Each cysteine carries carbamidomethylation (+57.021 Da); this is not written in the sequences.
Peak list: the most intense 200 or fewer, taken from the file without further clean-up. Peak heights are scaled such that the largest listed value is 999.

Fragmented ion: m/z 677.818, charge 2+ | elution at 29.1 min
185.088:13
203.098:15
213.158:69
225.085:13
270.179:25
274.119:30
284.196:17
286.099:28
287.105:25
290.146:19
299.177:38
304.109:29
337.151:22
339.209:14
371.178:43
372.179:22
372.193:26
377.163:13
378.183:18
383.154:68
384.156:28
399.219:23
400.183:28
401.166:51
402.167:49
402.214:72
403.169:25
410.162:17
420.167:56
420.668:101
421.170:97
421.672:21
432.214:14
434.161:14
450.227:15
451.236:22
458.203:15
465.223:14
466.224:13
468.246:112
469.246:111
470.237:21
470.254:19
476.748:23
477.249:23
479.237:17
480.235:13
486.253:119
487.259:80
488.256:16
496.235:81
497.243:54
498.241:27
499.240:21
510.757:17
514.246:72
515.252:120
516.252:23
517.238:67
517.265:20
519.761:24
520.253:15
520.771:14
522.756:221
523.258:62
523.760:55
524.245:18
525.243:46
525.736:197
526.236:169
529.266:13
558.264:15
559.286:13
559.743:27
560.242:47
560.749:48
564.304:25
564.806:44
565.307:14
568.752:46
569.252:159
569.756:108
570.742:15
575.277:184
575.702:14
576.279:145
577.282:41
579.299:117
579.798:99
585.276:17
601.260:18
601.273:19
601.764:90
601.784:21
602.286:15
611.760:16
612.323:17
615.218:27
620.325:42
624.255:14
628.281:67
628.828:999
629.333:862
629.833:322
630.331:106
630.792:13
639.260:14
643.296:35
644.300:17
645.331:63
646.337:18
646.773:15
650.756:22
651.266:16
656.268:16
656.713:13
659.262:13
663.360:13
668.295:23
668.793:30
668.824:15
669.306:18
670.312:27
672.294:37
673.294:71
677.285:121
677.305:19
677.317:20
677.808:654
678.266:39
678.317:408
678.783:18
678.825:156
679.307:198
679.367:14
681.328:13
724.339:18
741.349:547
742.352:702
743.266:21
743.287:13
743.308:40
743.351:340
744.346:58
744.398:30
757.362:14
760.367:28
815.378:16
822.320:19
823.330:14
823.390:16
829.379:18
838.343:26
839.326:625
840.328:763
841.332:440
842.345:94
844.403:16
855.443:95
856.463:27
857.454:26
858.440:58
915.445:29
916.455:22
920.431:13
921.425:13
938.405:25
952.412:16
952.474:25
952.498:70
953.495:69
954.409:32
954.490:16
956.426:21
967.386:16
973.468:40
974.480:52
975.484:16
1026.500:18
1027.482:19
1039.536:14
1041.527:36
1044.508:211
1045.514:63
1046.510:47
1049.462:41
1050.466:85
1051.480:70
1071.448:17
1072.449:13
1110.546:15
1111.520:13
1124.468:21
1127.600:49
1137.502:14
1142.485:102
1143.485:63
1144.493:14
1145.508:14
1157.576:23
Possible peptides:
1) VIADNVKDWS[Phospho]K, confident
Elemental formula: C57H92N15O21P
Intensity explained: 30%
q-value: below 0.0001
Organism: Homo sapiens
Stretches of unproven order: N5-V6, S10-K11
Annotation: 213.158 = b2, 284.196 = b3, 399.219 = b4, 400.183 = int ADNV, 402.214 = y3-H3PO4, 496.235 = b5-NH3, 497.243 = b5-NH3 M+1, 517.238 = y4-H3PO4, 522.756 = y9-H3PO4^2+, 523.258 = y9-H3PO4^2+ M+1, 523.760 = y9-H3PO4^2+ M+2, 579.299 = y10-H3PO4^2+, 579.798 = y10-H3PO4^2+ M+1, 612.323 = b6, 615.218 = y4, 628.281 = y10^2+, 628.828 = parent-H3PO4^2+, 629.333 = parent-H3PO4^2+ M+1, 629.833 = parent-H3PO4^2+ M+2, 630.331 = parent-H3PO4^2+ M+3, 645.331 = y5-H3PO4, 646.337 = y5-H3PO4 M+1, 668.824 = parent-H2O^2+, 743.308 = y5, 744.398 = y6-H3PO4, 855.443 = b8, 858.440 = y7-H3PO4, 938.405 = y7-H2O, 956.426 = y7, 973.468 = y8-H3PO4, 1041.527 = b9, 1044.508 = y9-H3PO4, 1045.514 = y9-H3PO4 M+1, 1046.510 = y9-H3PO4 M+2, 1071.448 = y8, 1072.449 = y8 M+1, 1110.546 = b10-H3PO4, 1124.468 = y9-H2O, 1142.485 = y9, 1143.485 = y9 M+1, 1144.493 = y9 M+2, 1157.576 = y10-H3PO4

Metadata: The specimen is from Homo sapiens. Protease for the digest: trypsin. Instrument used: autoflex.